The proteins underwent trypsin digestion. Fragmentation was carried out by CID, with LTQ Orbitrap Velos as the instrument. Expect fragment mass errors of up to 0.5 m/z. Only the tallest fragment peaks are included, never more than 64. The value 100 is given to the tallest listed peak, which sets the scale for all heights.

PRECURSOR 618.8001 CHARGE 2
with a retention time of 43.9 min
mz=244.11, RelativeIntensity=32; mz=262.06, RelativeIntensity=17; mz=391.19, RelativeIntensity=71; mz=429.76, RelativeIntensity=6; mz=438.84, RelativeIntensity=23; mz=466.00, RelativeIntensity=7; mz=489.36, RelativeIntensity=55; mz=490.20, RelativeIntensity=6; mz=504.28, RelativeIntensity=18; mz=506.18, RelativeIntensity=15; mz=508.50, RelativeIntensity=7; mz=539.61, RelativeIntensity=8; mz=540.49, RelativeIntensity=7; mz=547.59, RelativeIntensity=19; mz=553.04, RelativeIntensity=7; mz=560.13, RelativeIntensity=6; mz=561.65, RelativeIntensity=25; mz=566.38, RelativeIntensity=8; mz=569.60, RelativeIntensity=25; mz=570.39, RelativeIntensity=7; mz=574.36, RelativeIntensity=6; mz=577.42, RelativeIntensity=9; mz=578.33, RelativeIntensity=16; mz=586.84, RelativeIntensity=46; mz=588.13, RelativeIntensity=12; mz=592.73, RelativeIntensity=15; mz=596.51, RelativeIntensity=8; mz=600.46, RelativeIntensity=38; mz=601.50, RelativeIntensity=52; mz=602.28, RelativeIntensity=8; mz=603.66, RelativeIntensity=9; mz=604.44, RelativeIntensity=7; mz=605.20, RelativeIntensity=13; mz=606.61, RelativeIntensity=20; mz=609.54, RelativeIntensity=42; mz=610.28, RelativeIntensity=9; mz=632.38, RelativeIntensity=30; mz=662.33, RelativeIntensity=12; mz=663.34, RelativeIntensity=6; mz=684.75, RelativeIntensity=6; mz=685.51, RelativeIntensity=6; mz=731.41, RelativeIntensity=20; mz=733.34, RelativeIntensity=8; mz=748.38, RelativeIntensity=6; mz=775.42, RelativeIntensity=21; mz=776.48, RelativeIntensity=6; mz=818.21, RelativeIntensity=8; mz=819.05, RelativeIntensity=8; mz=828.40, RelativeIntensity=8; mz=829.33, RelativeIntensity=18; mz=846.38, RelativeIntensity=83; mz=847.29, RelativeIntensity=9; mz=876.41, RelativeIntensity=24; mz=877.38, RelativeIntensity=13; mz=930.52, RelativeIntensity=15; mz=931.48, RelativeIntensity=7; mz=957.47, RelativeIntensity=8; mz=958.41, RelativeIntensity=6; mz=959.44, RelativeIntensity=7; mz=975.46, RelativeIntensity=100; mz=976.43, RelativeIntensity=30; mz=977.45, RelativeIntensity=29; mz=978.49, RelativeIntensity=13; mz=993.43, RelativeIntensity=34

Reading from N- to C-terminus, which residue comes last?
K (lysine).

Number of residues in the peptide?
Number of residues: 10.

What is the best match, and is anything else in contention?
NM[+15.9949]EDVQIFPK, confident

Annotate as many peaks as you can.
y(2) 244.11, y(3) 391.19, y(4) 504.28, y(5) 632.38, y(6) 731.41, y(8) 975.46, b(2) 262.06, b(4) 506.18, b(5) 605.20, b(6) 733.34, b(8) 993.43, y(8)-H2O 957.47, b(5)-NH3 588.13, b(7)-NH3 829.33, y(7) or b(7) 846.38, p-H2O^2+ 609.54, y(8) iso1 976.43

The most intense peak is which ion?
The annotation at m/z 975.46 is y(8), which stands for the last 8 residues (EDVQIFPK), charge 1+.

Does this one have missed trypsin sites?
It has none.